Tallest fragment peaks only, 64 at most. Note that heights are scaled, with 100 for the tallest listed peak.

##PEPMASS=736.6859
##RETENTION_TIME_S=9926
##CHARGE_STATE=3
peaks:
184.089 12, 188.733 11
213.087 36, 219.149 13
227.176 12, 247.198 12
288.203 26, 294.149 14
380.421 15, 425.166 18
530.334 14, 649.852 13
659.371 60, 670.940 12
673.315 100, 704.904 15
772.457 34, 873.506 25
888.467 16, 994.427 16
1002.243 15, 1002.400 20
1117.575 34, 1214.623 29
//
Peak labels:
mz,ion
288.203,y2 +IR
530.334,y4 +EI
659.371,y5 +E
772.457,y6 +I
873.506,y7 +T
1117.575,y9 +DE
1214.623,y10 +P
994.427,b9
219.149,a2
213.087,internal-PD
227.176,internal-II
Putative peptide: FVDAM(ox)ADDLPDETIEEIIR
Estimated probability: 90%
Elemental formula: C95H150N22O36S
Error: +2.5 ppm
Share of listed intensity explained: 52%
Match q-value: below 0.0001
Protein match: Magnesium-protoporphyrin IX monomethyl ester oxidative cyclase, 66 kDa subunit (bchE, H2VFK1)
Protein positions: 43-61
Taxon: Chlorobaculum tepidum
Order taken from the database: F1-L9, D11-E12, E16-I17, I18-R19

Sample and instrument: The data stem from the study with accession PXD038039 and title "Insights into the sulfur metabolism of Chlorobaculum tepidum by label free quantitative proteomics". The sample material stems from Chlorobaculum tepidum TLS. Conditions of this sample: material: whole cell lysate; time: 40 hours post incubation. The peptides result from digestion with trypsin. Ions fragmented via HCD.